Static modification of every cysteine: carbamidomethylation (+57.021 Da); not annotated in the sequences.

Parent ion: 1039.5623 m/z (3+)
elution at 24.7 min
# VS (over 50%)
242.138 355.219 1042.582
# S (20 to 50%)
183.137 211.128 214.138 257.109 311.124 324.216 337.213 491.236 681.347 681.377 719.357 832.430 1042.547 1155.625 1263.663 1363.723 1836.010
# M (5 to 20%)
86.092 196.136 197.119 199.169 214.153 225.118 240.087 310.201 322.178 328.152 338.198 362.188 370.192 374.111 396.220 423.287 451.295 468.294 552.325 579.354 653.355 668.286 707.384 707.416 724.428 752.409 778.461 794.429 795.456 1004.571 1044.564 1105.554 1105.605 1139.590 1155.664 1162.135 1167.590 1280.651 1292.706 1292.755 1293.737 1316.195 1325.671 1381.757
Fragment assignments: y(5) 491.236, y(7) +LD 719.357, y(8) +I 832.430, y(10) +PI 1042.582, y(11) +L 1155.664, y(12) +H 1292.706, y(13) +A 1363.723, y(17) 1836.010, y(26)(2+) 1381.757, b(6) 724.428, b(7) +A 795.456, y(25)-18(2+) 1316.195, b(2)-17 225.118, b(3)-17 338.198, b(4)-17 451.295, b(5)-17 579.354, b(6)-17 707.416, b(7)-17 778.461, b(12)-18 1263.663, a(2) 214.153, internal PIILDE 681.377
Assignment: QILIQQALGSNDPIVYAHLPIILDEASGK - 0.90
Elemental formula: C141H230N36O43 | Calculated monoisotopic mass: 3115.6918 Da | Error: -8.6 ppm | Intensity explained: 36% | Protein match: Glutamate--tRNA ligase (gltX, A0AAE5NY66) | Residues: 203-231 | Observed mass: 3115.665 Da | Residues the ladder does not order: Q1-L3, I4-Q6, L8-D12, P13-Y16, P20-I21, L23-D24, E25-K29

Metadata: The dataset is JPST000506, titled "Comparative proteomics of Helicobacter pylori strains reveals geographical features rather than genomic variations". The sample: organism: Helicobacter pylori. The digest was prepared with trypsin.